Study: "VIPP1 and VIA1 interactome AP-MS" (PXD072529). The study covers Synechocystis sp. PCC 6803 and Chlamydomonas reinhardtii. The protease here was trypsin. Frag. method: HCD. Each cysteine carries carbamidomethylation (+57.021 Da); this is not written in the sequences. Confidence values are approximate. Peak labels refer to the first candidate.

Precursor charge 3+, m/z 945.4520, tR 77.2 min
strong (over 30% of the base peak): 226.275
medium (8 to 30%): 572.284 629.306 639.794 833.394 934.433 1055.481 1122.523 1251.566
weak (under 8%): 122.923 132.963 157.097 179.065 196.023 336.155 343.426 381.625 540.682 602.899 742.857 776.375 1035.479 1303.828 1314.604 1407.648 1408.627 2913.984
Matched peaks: 157.10 = int(GV) | 572.28 = y5 | 629.31 = y6 | 742.86 = b15^2+ | 776.38 = y7 | 833.39 = y8 | 934.43 = y9 | 1035.48 = y10 | 1055.48 = b10 | 1122.52 = y11 | 1251.57 = y12 | 1314.60 = b13 | 1407.65 = y14
Suggested sequence: ADQIFHAQGSATSLGVESTTGFGPPACK
Chance of being right: 0.90
Modified residues: only the fixed ones
Share of listed intensity explained: 43%
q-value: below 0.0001
From protein: Uncharacterized protein (CHLRE_06g301450v5, A0A2K3DR01)
Neutral mass: 2833.334 Da